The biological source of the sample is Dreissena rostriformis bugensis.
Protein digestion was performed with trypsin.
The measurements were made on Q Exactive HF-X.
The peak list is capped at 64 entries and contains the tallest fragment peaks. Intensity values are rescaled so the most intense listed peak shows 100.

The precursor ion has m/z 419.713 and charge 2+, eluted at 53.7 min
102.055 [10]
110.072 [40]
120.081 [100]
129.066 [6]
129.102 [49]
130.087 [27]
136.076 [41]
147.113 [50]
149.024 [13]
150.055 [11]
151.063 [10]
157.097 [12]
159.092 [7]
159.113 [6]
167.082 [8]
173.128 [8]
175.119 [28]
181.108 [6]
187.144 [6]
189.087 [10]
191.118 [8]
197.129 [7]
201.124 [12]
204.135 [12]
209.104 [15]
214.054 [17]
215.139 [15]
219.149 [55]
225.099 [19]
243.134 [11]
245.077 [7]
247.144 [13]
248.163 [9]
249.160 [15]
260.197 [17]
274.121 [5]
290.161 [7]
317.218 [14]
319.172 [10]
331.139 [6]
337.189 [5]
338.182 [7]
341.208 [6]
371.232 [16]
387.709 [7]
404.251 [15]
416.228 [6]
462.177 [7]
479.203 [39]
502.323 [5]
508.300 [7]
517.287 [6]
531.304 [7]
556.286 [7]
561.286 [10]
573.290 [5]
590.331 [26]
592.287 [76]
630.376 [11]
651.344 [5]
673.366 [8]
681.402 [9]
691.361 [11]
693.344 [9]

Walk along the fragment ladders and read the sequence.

A precursor at m/z 419.713 with charge 2+ means a neutral mass of 837.411 Da.

y series, read from the C-terminus, beginning at water plus a proton (19.018):
y1 147.113: +128.095 = K
y2 260.197: +113.084 = L/I
y3 317.218: +57.021 = G
y4 404.251: +87.033 = S
y5 590.331: +186.080 = W
Difference between MH+ and the last y ion: 248.09 = a gap that may be M(+15.99) + T (this step gives no order)

That gives (248.09 Da)WSGLK; these steps do not settle the rest. Any L could be I.

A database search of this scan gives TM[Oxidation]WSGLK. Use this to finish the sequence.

TM[Oxidation] accounts for the 248.09 gap (calc. 248.083).
Peptide mass: 837.405 Da (calculated).

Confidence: 0.90
Marked peaks:
  147.11 y1
  129.10 y1-H2O
  130.09 y1-NH3
  590.33 y5
  260.20 y2
  404.25 y4
  317.22 y3
  673.37 y6-CH4SO
  159.09 immonium W
  387.71 prec-CH4SO 2+